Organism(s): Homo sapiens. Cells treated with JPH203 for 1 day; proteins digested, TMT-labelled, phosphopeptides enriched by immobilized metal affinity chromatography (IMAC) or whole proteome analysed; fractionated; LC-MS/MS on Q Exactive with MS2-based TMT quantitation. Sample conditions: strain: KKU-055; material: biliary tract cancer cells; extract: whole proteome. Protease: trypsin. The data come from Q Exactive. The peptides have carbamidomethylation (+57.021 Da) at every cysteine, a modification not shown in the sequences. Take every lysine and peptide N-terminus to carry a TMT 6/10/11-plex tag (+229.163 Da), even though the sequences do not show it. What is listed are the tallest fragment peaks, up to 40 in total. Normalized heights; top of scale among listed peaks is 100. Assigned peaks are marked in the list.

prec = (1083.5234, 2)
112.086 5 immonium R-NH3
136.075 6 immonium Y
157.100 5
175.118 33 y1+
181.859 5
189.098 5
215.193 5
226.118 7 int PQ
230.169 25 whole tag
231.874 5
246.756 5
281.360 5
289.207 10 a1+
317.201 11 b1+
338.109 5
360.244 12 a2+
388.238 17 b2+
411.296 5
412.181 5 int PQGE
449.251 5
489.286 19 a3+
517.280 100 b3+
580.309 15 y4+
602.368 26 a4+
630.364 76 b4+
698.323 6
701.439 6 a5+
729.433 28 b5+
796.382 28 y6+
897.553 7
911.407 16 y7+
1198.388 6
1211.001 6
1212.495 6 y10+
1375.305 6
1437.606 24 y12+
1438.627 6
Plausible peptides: {"SAELVPQGEDDSEYLER": 0.99}
Chemical formula: C89[13C]4H145N22[15N]O36
Calculated monoisotopic mass: 2165.0327 Da
Backbone bonds with an ion: 10 of 16
From protein: Endonuclease 8-like 2 (NEIL2, Q969S2)
Neutral mass: 2165.032 Da
Stretches of unproven order: P6-Q7, G8-D10, S12-E13, Y14-E16